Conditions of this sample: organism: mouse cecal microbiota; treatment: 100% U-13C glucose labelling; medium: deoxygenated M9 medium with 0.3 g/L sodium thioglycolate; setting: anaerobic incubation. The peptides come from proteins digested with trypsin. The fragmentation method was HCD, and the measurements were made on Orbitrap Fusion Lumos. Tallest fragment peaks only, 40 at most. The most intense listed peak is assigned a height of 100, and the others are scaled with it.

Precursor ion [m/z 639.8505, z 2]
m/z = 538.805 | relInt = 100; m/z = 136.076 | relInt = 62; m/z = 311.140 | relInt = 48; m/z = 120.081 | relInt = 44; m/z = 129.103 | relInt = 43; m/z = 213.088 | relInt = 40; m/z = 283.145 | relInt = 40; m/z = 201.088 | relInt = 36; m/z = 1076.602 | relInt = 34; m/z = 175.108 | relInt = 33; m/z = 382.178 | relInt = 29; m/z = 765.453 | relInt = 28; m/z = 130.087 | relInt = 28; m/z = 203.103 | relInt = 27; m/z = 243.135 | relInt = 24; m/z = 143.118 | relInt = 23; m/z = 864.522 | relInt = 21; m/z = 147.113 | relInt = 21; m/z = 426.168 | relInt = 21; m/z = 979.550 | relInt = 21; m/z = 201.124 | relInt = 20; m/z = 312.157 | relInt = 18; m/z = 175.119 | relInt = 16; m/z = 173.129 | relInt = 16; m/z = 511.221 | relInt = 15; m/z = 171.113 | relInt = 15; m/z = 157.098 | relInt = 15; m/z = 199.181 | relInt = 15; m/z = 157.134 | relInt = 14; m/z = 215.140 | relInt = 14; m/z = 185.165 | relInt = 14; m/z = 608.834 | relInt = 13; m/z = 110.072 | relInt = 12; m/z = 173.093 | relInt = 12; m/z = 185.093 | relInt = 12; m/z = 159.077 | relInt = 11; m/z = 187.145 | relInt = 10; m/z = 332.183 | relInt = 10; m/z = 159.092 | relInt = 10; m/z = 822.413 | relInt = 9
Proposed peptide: TTPDVSVVYGLK
Probability: 0.90
Chemical formula: C58H95N13O19; Mass error: -0.2 ppm; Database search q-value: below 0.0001; Observed mass: 1277.686 Da; Stretches of unproven order: S6-L11
Ion assignments:
538.805,y10++
136.076,imm Y
129.103,y1-H2O
1076.602,y10
175.108,a2
765.453,y7
130.087,y1-NH3
203.103,b2
864.522,y8
147.113,y1
979.550,y9
312.157,PDV internal
185.093,b2-H2O